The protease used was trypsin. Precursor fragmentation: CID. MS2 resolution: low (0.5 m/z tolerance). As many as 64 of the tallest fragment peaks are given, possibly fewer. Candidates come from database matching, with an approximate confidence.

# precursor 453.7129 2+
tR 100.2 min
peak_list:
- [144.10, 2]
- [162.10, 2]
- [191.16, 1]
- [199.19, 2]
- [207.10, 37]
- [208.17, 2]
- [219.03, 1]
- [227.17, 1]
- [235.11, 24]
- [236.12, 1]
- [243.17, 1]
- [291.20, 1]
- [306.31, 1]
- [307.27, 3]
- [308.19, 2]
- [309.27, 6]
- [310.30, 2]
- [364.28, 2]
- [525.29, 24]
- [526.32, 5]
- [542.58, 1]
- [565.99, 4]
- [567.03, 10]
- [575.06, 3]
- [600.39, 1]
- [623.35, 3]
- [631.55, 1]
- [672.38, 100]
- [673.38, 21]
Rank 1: SFFAFC(+57.02)K
Posterior probability: 95%
Runners-up: none in contention
Molecular formula: C44H59N9O10S
Theoretical neutral mass: 905.4106 Da
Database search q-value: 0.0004
Explained peaks: 307.27 = y2; 525.29 = y4; 672.38 = y5; 235.11 = b2; 207.10 = a2; 526.32 = y4 iso1; 673.38 = y5 iso1